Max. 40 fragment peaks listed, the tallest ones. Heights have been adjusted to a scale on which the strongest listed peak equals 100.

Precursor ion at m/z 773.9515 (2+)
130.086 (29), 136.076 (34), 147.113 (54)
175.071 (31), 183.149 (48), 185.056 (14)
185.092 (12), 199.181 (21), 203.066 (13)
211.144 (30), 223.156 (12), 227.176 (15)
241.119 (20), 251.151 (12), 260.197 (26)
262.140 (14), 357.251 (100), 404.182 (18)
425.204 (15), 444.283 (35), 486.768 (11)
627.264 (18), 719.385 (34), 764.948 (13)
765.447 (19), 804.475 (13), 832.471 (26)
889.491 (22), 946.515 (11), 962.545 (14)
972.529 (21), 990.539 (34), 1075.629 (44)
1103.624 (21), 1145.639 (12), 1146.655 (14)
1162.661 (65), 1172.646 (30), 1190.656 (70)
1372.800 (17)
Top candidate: RSAIGSFLGTLSPLK
Certainty: 99%
Modifications: none | Calculated monoisotopic mass: 1545.8879 Da | Matched intensity: 73% | Bonds covered: 8 of 14 | Protein match: Acetyl-CoA C-acetyltransferase (atoB, D5RE94) | Protein positions: 11-25 | Observed mass: 1545.888 Da
Annotated peaks: y3 357.251, b12 1190.656, a12 1162.661, y1 147.113, internal PL-CO 183.149, a11 1075.629, y4 444.283, b10 990.539, b7 719.385, b12-H2O 1172.646, internal PL 211.144, y1-NH3 130.086, b8 832.471, y2 260.197, b9 889.491, b11 1103.624, b10-H2O 972.529, parent-NH3++ 765.447, a10 962.545, a8 804.475, parent-H2O++ 764.948, internal SP 185.092, b10-H2O++ 486.768

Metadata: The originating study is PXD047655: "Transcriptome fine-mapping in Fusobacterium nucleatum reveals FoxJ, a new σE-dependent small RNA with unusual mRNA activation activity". The sample was sourced from Fusobacterium nucleatum subsp. nucleatum ATCC 23726. Sample conditions: strain: ATCC 23726; material: cells; genome: NZ_CP028109.1. Digestion enzyme: trypsin. Instrument: Orbitrap Fusion, HCD.